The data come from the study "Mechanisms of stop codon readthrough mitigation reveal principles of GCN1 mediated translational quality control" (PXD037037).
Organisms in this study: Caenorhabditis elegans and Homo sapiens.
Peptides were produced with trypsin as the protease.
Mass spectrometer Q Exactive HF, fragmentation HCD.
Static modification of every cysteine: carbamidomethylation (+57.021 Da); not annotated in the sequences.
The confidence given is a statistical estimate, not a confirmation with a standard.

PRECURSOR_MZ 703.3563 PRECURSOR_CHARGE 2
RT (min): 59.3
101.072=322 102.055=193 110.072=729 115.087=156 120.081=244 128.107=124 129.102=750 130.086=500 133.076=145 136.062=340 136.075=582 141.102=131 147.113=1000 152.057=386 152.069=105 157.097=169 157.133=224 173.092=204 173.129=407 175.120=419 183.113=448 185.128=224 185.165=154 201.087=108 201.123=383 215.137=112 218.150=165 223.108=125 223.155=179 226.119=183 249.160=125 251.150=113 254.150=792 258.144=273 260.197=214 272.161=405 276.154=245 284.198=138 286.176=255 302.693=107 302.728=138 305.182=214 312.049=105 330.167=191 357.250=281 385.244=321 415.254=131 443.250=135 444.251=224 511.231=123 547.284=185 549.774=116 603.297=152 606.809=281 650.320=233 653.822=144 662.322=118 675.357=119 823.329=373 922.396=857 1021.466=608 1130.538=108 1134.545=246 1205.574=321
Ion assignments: no assignments
What it could be: no reliable match